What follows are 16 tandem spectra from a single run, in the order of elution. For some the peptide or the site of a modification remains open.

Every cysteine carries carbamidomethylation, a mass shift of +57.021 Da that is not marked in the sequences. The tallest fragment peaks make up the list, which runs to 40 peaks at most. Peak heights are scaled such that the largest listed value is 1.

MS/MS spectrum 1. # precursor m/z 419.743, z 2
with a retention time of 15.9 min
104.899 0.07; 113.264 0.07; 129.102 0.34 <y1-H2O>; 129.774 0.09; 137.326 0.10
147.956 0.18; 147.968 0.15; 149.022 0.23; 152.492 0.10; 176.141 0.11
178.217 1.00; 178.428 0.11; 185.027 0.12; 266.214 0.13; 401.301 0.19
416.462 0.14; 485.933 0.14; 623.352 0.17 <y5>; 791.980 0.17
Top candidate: KSPHLEK
Match confidence: 60%
Lower-ranked matches: anything else, probability 40%
Precursor neutral mass: 837.471 Da

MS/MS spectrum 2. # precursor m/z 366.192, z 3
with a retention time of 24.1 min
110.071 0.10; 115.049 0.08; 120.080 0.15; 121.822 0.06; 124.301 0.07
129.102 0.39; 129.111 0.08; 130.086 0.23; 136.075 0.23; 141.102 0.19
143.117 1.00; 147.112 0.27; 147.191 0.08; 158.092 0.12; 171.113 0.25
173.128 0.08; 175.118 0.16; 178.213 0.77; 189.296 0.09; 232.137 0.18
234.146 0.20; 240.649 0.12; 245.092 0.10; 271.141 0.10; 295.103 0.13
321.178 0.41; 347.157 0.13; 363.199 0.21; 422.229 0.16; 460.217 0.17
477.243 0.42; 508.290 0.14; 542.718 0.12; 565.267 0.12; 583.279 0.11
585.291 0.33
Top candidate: no peptide assigned
Precursor neutral mass: 1095.554 Da

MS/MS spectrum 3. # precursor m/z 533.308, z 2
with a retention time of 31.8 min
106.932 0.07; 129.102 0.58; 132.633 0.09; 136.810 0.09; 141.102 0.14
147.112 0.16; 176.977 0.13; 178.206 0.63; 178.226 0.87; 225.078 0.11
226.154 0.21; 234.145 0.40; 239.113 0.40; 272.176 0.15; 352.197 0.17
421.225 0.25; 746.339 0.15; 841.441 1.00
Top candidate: no confident match
Precursor neutral mass: 1064.601 Da

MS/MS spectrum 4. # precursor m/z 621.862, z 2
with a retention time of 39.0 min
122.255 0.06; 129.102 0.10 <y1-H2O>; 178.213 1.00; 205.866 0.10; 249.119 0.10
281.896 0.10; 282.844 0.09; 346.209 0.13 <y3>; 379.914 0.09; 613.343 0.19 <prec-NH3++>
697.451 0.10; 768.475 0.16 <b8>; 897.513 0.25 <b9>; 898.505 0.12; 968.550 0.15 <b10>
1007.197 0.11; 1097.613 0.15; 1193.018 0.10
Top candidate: RIVAVTGAEAQK
Match confidence: 90%
Formula: C53H95N17O17
Intensity explained: 32%
Bonds covered: 3 of 11
From protein: Alanine--tRNA ligase, cytoplasmic (AARS1, P49588)
Organism: Homo sapiens
Precursor neutral mass: 1241.709 Da

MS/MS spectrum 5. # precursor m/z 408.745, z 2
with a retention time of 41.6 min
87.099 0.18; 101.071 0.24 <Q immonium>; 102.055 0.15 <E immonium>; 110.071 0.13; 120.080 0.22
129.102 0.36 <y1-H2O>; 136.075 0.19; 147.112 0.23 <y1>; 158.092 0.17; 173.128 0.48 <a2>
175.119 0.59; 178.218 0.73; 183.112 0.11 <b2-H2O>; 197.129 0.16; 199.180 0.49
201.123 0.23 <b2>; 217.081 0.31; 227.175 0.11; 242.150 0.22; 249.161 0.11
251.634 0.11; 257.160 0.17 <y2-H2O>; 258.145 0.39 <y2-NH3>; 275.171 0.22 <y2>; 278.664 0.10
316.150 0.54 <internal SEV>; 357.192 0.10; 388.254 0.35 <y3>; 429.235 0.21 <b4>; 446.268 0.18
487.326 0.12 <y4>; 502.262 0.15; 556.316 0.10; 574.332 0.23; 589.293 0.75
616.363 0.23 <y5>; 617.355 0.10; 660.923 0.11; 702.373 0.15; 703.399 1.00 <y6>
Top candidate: ISEVLQK
Match confidence: 95%
Formula: C36H65N9O12
Intensity explained: 47%
Bonds covered: 6 of 6
From protein: Cytoskeleton-associated protein 4 (CKAP4, Q07065)
Organism: Homo sapiens
Precursor neutral mass: 815.475 Da

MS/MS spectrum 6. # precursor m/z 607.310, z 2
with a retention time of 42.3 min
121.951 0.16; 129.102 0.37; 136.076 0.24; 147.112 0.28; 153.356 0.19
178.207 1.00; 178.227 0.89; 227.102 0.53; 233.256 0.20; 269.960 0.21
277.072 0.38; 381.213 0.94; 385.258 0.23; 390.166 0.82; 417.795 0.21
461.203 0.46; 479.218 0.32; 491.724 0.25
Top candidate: unknown
Precursor neutral mass: 1212.605 Da

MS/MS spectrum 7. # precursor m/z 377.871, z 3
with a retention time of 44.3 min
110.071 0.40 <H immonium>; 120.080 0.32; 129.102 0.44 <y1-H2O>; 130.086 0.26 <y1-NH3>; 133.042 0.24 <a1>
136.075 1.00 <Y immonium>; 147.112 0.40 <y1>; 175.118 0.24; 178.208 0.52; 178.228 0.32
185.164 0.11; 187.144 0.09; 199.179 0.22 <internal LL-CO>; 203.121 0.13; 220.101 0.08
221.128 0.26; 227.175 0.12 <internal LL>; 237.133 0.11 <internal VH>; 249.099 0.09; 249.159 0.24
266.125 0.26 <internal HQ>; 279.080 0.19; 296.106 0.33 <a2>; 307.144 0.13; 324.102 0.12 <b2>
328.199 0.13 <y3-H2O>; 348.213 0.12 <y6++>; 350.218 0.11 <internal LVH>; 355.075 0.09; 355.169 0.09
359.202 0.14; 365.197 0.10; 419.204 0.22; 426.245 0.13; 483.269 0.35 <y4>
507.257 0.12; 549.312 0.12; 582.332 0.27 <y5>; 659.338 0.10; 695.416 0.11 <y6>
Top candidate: CYLLVHQAK
Match confidence: 85%
Lower-ranked matches: anything else, probability 15%
Formula: C51H82N14O13S
Intensity explained: 57%
Bonds covered: 5 of 8
From protein: RNA cytosine C(5)-methyltransferase NSUN2 (NSUN2, Q08J23)
Organism: Homo sapiens
Precursor neutral mass: 1130.591 Da

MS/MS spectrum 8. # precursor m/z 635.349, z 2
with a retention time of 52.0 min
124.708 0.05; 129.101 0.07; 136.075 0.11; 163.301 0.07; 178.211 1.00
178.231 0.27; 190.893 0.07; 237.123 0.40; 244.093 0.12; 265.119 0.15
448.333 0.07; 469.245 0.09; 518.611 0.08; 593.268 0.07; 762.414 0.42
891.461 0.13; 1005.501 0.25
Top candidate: unidentified
Precursor neutral mass: 1268.683 Da

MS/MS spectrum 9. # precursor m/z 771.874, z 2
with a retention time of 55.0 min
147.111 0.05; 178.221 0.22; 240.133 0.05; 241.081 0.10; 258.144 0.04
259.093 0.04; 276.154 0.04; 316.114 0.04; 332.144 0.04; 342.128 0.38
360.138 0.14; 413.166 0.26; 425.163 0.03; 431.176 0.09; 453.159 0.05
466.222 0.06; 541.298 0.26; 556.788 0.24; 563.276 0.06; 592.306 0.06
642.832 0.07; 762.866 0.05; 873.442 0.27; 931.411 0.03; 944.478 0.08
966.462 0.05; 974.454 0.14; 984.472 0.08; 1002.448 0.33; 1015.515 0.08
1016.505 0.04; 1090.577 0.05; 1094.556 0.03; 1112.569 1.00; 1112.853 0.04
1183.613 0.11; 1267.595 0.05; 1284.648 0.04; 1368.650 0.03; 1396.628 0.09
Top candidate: no peptide assigned
Precursor neutral mass: 1541.733 Da

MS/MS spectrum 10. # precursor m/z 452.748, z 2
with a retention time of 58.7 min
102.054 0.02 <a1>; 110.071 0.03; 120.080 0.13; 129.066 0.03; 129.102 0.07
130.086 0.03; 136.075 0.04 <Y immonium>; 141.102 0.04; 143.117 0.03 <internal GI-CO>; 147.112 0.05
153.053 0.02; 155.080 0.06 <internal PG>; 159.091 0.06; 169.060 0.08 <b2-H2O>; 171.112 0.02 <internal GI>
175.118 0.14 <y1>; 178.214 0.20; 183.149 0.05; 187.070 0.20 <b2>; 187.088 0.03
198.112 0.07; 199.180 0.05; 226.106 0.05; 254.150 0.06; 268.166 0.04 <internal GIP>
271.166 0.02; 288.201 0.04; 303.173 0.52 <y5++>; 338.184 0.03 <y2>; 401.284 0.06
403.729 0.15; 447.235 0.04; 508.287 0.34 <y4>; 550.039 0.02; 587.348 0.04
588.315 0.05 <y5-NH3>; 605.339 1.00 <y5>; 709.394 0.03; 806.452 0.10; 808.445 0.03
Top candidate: EGIPGLYR
Match confidence: 85%
Lower-ranked matches: anything else, probability 15%
Formula: C41H65N11O12
Intensity explained: 63%
Bonds covered: 5 of 7
From protein: Mitochondrial adenyl nucleotide antiporter SLC25A24 (SLC25A24, Q6NUK1)
Organism: Homo sapiens
Precursor neutral mass: 903.481 Da

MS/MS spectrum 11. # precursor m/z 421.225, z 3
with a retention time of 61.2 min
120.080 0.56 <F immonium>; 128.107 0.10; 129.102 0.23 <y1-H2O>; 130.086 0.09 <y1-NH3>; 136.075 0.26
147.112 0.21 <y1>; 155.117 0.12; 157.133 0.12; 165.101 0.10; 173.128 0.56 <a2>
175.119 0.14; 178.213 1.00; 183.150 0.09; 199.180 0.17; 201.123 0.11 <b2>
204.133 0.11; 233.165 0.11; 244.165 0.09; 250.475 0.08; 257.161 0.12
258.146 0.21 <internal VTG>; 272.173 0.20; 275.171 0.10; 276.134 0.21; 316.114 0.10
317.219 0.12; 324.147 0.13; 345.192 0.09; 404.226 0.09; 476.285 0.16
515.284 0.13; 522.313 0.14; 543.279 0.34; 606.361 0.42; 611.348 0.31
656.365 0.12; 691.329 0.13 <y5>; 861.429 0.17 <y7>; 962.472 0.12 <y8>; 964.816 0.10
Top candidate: TVVTGIEMFHK
Match confidence: 80%
Lower-ranked matches: anything else, probability 20%
Precursor neutral mass: 1260.653 Da

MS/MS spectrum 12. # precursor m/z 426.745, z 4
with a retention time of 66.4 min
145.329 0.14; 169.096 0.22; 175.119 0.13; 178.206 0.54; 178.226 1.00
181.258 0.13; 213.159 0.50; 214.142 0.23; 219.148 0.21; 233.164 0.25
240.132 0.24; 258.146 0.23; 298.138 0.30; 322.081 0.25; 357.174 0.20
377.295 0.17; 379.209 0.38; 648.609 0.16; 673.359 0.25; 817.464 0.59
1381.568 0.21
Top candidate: unknown
Precursor neutral mass: 1702.951 Da

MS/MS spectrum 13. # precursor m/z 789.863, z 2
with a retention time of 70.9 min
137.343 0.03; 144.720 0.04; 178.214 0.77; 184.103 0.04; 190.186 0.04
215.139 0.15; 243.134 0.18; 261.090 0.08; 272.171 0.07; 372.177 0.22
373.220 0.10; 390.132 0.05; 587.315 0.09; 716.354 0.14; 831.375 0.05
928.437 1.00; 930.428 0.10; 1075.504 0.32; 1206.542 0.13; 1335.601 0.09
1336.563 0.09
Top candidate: no reliable match
Precursor neutral mass: 1577.711 Da

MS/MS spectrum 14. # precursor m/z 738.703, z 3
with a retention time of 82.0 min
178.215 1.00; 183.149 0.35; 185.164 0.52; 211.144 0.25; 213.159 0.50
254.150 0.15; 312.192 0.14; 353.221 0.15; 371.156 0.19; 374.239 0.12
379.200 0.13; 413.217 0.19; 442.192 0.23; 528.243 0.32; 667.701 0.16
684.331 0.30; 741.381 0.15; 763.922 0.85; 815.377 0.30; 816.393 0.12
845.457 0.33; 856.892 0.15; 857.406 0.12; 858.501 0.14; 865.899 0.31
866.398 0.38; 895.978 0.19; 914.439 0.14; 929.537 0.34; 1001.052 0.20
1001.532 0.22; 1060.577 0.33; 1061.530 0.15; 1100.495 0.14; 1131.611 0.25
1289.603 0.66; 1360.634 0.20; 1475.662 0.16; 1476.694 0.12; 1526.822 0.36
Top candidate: unknown
Precursor neutral mass: 2213.087 Da

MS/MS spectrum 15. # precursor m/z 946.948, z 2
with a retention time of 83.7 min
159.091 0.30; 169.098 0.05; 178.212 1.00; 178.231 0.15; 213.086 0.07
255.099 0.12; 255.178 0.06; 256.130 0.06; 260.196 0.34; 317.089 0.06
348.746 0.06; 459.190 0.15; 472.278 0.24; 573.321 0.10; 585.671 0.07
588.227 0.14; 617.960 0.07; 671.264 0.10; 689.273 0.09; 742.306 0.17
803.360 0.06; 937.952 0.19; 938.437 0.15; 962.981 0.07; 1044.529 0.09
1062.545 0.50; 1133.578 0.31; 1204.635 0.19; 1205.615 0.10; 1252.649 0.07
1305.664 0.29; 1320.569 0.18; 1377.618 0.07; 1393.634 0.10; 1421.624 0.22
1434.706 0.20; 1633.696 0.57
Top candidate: unassigned
Precursor neutral mass: 1891.881 Da

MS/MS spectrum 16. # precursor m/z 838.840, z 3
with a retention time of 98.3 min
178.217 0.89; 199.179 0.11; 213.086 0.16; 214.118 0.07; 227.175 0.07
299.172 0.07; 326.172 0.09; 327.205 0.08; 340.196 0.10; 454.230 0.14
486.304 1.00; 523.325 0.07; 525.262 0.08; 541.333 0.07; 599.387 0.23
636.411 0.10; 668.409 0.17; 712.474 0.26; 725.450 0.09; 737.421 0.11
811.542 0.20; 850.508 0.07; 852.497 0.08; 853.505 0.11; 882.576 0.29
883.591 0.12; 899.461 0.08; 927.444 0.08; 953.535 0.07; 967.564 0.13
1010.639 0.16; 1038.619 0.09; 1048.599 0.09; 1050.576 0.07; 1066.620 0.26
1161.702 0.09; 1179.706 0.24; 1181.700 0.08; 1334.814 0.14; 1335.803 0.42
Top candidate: no reliable match
Precursor neutral mass: 2513.498 Da

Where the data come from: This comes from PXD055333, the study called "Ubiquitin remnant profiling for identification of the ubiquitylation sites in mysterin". Source organism: Homo sapiens. Experimental condition: strain: HEK293T; material: cells; genotype: mysterin RING finger and ATPase mutant (H4014N/K2426A/K2775A) overexpression; extract: K-ε-GG ubiquitin remnant peptide enrichment. The digest was prepared with trypsin. The instrument in this experiment was Orbitrap Fusion Lumos; ions were fragmented by HCD.